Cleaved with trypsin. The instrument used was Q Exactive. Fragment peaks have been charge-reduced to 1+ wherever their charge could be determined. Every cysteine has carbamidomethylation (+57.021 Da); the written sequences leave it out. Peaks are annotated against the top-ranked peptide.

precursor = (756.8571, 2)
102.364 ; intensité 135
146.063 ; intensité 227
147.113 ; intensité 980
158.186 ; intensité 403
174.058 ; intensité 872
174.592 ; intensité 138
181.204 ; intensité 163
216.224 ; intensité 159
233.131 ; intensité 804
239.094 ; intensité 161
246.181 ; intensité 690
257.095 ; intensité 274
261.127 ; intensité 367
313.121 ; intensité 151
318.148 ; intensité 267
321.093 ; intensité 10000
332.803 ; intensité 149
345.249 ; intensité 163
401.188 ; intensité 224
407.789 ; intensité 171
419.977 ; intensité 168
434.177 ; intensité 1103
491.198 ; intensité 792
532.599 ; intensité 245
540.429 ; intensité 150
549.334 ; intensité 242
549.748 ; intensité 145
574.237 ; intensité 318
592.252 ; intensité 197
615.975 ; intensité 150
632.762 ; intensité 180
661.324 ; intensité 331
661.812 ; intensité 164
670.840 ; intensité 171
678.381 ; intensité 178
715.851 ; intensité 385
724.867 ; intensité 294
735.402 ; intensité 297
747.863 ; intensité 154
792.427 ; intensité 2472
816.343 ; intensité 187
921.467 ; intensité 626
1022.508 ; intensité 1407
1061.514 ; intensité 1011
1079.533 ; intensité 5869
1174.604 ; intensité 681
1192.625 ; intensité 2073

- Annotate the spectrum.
  147.113 -> y1, 246.181 -> y2, 345.249 -> y3, 549.334 -> y5, 678.381 -> y6, 735.402 -> y7, 792.427 -> y8, 921.467 -> y9, 1022.508 -> y10, 1079.533 -> y11, 1192.625 -> y12, 174.058 -> b1, 321.093 -> b2, 434.177 -> b3, 491.198 -> b4, 592.252 -> b5, 1174.604 -> y12-H2O, 661.324 -> y13-H2O++, 661.812 -> y13-NH3++, 257.095 -> b2-CH4SO, 574.237 -> b5-H2O, 146.063 -> a1, 233.131 -> int M(+15.99)L-CO, 261.127 -> int M(+15.99)L, 318.148 -> int M(+15.99)LG

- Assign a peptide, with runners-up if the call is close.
  (+42.01)-MM(+15.99)LGTEGGEGFVVK 90%; or (+42.01)-M(+15.99)MLGTEGGEGFVVK 10%
The doubt is over which residue is modified.

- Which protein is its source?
  Heterogeneous nuclear ribonucleoprotein H (HNRNPH1, P31943), residues 1 to 14.

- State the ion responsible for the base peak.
  The peak at m/z 321.093 is b2: the first 2 residues (MM), charge 1+.